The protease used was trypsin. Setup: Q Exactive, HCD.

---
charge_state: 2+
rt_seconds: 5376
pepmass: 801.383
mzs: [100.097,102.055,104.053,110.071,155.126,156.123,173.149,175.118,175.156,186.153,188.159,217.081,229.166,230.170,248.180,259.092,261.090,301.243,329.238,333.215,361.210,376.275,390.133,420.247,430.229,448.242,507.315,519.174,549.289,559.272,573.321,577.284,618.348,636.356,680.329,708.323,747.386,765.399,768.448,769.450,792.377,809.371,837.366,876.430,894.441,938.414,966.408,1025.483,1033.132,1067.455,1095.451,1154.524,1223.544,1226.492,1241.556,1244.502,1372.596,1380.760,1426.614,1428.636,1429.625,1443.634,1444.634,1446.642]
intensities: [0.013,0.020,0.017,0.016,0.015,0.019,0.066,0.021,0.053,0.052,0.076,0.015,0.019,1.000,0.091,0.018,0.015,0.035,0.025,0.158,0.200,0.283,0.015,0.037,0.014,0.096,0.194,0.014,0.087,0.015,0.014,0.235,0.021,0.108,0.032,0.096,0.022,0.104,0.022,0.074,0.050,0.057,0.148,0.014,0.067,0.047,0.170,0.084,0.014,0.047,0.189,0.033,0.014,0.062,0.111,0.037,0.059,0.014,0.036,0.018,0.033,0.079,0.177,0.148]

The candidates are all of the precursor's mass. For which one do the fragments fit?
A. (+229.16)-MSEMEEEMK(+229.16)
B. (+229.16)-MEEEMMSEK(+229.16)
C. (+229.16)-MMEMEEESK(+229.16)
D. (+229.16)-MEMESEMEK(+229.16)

It is A, (+229.16)-MSEMEEEMK(+229.16). Compare the matched b and y ions: 16 for A, 4 for B, 4 for C and 8 for D.

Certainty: 99%
Matched peaks:
102.055  imm. E
104.053  imm. M
217.081  int(SE)
230.170  intact tag
259.092  int(EE)
261.090  int(EM)
333.215  a1
361.210  b1
376.275  y1
390.133  int(EME)
420.247  a2
430.229  b2-H2O
448.242  b2
507.315  y2
519.174  int(EMEE)
549.289  a3
559.272  b3-H2O
577.284  b3
618.348  y3-H2O
636.356  y3
680.329  a4
708.323  b4
747.386  y4-H2O
765.399  y4
792.377  prec-H2O 2+
809.371  a5
837.366  b5
876.430  y5-H2O
894.441  y5
938.414  a6
966.408  b6
1025.483  y6
1067.455  a7
1095.451  b7
1154.524  y7
1223.544  y8-H2O
1226.492  b8
1241.556  y8